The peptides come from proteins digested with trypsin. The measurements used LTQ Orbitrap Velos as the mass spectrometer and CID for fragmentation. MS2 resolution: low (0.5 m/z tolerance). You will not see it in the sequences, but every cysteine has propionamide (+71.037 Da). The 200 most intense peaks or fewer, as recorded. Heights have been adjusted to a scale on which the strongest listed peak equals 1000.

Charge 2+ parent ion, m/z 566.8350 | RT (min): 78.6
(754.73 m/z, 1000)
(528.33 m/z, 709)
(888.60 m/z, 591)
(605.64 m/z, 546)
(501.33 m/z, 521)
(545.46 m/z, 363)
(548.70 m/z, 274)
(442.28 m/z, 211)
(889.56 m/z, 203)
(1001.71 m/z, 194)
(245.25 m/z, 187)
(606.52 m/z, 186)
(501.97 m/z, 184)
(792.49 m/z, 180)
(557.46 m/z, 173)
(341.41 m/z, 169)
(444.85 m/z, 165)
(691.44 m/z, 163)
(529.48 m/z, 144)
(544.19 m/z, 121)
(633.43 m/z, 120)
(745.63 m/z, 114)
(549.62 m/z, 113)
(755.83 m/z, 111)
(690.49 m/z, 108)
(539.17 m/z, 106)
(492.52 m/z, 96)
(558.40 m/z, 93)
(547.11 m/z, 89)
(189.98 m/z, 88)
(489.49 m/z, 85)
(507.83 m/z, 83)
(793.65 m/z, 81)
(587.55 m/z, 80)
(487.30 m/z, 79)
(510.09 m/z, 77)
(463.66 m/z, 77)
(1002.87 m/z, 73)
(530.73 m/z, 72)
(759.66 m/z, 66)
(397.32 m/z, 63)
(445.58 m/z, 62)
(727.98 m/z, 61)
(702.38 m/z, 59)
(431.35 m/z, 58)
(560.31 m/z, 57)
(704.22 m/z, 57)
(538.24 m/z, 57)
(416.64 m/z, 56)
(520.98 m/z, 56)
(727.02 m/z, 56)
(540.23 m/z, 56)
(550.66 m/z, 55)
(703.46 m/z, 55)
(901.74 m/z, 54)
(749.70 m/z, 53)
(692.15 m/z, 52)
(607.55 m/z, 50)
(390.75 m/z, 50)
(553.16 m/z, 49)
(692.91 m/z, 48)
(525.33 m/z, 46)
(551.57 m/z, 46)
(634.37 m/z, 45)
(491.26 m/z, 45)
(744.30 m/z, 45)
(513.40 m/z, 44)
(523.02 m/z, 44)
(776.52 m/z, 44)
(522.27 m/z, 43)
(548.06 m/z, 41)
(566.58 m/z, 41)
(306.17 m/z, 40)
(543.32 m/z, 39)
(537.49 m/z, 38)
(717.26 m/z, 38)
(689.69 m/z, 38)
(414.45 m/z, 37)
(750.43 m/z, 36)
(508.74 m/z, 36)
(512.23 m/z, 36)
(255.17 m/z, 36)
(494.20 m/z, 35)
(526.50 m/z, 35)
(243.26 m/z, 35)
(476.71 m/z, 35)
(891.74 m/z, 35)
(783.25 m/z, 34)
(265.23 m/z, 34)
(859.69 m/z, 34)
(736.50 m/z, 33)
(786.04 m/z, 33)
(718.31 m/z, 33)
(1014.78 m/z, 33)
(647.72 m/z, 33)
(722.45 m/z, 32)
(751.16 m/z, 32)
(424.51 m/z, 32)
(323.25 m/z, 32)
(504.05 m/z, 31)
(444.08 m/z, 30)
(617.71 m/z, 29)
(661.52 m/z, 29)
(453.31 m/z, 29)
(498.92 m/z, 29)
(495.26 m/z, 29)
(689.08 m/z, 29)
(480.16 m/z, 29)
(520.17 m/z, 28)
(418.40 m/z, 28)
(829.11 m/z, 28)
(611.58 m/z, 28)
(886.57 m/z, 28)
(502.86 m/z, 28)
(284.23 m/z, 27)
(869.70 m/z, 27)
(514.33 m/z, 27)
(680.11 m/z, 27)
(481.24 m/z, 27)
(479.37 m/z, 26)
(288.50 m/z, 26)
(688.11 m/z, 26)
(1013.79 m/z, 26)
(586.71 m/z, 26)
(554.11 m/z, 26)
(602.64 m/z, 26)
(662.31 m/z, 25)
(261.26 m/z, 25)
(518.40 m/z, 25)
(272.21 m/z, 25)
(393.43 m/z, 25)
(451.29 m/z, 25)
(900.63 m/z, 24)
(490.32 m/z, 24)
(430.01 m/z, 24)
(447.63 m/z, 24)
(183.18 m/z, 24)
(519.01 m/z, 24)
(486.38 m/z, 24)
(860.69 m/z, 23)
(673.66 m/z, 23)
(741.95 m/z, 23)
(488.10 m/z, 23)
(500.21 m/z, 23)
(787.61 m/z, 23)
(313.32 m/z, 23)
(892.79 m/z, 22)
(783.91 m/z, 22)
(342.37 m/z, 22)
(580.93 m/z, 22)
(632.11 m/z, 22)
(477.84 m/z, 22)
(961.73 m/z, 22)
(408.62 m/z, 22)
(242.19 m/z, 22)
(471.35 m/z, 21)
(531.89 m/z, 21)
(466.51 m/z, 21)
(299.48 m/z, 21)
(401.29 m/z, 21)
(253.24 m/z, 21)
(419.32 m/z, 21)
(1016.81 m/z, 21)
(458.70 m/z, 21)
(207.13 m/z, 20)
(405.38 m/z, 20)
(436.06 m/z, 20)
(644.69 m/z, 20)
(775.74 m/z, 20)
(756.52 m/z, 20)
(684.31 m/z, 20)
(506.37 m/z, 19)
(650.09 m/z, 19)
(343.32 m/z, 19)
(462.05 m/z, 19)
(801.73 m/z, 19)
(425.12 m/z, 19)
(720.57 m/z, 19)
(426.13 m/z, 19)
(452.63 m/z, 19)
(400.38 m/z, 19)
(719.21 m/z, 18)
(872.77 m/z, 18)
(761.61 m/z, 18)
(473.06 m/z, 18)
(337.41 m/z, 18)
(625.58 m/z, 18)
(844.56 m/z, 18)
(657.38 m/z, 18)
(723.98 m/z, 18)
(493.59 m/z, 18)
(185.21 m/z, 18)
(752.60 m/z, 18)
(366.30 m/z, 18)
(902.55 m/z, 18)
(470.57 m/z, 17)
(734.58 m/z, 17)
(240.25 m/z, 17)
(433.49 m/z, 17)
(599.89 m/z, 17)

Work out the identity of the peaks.
y2+ = 245.25, y4+ = 431.35, y5+ = 528.33, y6+ = 691.44, y7+ = 792.49, b2+ = 242.19, b3+ = 341.41, b4+ = 442.28, b5+ = 605.64, b8+ = 888.60, b8++ = 444.85, b9+ = 1001.71, b9++ = 501.33, b5-H2O+ = 587.55, y5+ 13C = 529.48, b5+ 13C = 606.52, y7+ 13C = 793.65, b8+ 13C = 889.56, b9+ 13C = 1002.87

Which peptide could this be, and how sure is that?
KIVTYPGELL (very high)

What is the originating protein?
Costars family protein ABRACL (ABRACL, Q9P1F3), residues 57 to 66.

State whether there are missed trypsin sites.
The enzyme failed to cut after K1, giving a count of 1.